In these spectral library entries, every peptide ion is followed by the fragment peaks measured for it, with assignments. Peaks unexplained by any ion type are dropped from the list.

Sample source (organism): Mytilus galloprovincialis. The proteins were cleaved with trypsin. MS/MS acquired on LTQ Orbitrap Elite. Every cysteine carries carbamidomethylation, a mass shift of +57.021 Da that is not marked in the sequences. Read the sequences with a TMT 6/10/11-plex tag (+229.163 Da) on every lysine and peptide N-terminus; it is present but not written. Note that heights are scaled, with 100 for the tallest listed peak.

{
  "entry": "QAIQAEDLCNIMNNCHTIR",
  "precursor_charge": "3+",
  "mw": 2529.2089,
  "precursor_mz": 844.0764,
  "mzs": [101.071, 102.055, 110.071, 133.043, 175.119, 200.139, 201.087, 228.134, 230.170, 288.203, 316.114, 358.229, 389.251, 401.271, 429.265, 444.173, 514.354, 526.309, 542.349, 642.415, 670.408, 686.344, 741.447, 800.378, 870.491, 897.401, 914.426, 968.500, 985.514, 1028.441, 1045.467, 1098.594, 1158.542, 1272.597, 1372.654, 1415.589, 1432.609],
  "intensities": [4, 5, 8, 10, 10, 8, 4, 5, 12, 3, 7, 13, 7, 5, 24, 4, 5, 8, 52, 4, 55, 5, 20, 6, 16, 7, 28, 6, 100, 4, 66, 11, 13, 16, 8, 5, 26],
  "label": ["Q immonium", "E immonium", "H immonium", "C(cam) immonium", "y1+", "NI-CO internal", "AE internal", "NI internal", "cleaved tag", "y2+", "AED internal", "b1+", "y3+", "a2+", "b2+", "QAED internal", "a3+", "y4+", "b3+", "a4+", "b4+", "y5+", "b5+", "y6+", "b6+", "y7-NH3+", "y7+", "b7-NH3+", "b7+", "y8-NH3+", "y8+", "b8+", "y9+", "y10+", "b10+", "y11-NH3+", "y11+"]
}
Assignment confidence: 99%

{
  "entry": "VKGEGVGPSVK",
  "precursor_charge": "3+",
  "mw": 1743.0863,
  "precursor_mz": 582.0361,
  "mzs": [230.170, 329.237, 349.724, 376.275, 475.345, 562.375, 659.431, 716.452, 872.541, 929.577, 1000.648, 1028.639, 1058.597],
  "intensities": [100, 7, 6, 40, 15, 26, 18, 46, 37, 17, 21, 13, 12],
  "label": ["cleaved tag", "b1+", "y5-H2O++", "y1+", "y2+", "y3+", "y4+", "y5+", "y7+", "b5+", "a6+", "b6+", "y9+"]
}
Assignment confidence: 99%

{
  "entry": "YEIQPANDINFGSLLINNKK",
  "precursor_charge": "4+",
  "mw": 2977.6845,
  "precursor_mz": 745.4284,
  "mzs": [101.071, 120.081, 136.075, 230.170, 283.140, 365.239, 376.276, 393.233, 398.167, 522.275, 635.360, 735.420, 763.416, 931.513, 961.614, 1074.691, 1160.567, 1187.789],
  "intensities": [8, 14, 9, 42, 6, 7, 15, 7, 19, 60, 61, 8, 100, 6, 15, 12, 26, 6],
  "label": ["Q immonium", "F immonium", "Y immonium", "cleaved tag", "PAN internal", "a1+", "y1+", "b1+", "PAND internal", "b2+", "b3+", "a4+", "b4+", "b6+", "y4+", "y5+", "b8+", "y6+"]
}
Assignment confidence: 99%